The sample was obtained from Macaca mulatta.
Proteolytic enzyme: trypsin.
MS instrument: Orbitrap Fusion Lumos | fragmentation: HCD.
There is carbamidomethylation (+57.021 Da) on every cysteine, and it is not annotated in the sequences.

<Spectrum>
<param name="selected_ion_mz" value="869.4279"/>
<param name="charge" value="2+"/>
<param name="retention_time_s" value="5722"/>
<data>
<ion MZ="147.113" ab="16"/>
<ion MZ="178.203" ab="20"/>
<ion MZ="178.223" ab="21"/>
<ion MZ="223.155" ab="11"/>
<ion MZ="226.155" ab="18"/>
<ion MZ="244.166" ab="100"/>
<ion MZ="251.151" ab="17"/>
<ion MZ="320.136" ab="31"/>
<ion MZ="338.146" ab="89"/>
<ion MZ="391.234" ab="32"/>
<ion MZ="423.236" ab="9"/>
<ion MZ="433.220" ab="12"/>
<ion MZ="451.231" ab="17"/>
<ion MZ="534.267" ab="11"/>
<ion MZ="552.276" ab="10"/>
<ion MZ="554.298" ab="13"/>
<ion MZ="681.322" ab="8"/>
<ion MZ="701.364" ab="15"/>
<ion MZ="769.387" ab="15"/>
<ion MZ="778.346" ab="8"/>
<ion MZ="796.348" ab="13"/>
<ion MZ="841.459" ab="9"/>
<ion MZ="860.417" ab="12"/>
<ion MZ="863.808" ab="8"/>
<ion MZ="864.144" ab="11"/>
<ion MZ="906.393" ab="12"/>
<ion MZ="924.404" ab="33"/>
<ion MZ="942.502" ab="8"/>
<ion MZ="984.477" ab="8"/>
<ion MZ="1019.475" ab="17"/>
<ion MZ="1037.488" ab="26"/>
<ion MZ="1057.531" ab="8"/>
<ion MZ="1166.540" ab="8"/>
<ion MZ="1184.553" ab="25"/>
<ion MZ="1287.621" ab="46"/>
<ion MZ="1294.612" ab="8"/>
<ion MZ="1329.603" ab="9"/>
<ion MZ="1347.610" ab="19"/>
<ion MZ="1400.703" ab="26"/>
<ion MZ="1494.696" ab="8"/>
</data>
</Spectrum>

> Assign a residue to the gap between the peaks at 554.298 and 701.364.
They sit 147.066 apart, and that matches phenylalanine (F) (residue mass 147.068).

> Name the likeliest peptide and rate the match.
- EAHLTEDQIFYFPK - confident

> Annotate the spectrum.
147.113 [y1], 223.155 [int. HL-CO], 226.155 [y2-H2O], 244.166 [y2], 251.151 [int. HL], 320.136 [b3-H2O], 338.146 [b3], 391.234 [y3], 423.236 [a4], 433.220 [b4-H2O], 451.231 [b4], 534.267 [b5-H2O], 552.276 [b5], 554.298 [y4], 681.322 [b6], 701.364 [y5], 769.387 [y12^2], 778.346 [b7-H2O], 796.348 [b7], 860.417 [parent-H2O^2], 906.393 [b8-H2O], 924.404 [b8], 942.502 [y7], 1019.475 [b9-H2O], 1037.488 [b9], 1057.531 [y8], 1166.540 [b10-H2O], 1184.553 [b10], 1287.621 [y10], 1329.603 [b11-H2O], 1347.610 [b11], 1400.703 [y11], 1494.696 [b12]

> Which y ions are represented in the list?
y1, y2, y3, y4, y5, y7, y8, y10, y11 and y12.

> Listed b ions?
b3, b4, b5, b6, b7, b8, b9, b10, b11 and b12.